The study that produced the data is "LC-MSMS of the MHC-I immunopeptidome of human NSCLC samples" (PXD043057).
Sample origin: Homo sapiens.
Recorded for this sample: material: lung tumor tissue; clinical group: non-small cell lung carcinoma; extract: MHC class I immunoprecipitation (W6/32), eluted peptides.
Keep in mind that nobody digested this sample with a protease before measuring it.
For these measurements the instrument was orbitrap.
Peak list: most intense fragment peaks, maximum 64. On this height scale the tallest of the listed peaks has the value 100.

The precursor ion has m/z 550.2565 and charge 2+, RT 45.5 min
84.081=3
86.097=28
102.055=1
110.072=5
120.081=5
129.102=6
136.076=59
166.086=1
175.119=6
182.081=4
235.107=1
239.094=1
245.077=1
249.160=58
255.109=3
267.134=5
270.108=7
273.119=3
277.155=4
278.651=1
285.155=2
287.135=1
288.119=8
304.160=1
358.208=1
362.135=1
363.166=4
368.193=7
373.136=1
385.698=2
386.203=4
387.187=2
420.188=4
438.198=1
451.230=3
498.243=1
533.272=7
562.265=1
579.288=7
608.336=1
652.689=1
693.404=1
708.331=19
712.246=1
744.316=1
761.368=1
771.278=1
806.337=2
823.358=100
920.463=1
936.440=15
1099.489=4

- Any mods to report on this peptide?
  No, none.

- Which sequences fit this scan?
  * YIDEQFER (secure)

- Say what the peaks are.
  86.097 -> imm(L/I); 102.055 -> imm(E); 120.081 -> imm(F); 136.076 -> imm(Y); 175.119 -> y1; 245.077 -> DE internal; 249.160 -> a2; 277.155 -> b2; 287.135 -> y2-17; 304.160 -> y2; 373.136 -> DEQ internal; 451.230 -> y3; 562.265 -> y4-17; 579.288 -> y4; 708.331 -> y5; 806.337 -> y6-17; 823.358 -> y6; 936.440 -> y7

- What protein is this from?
  Septin-2 (SEPTIN2, Q15019), residues 121 to 128.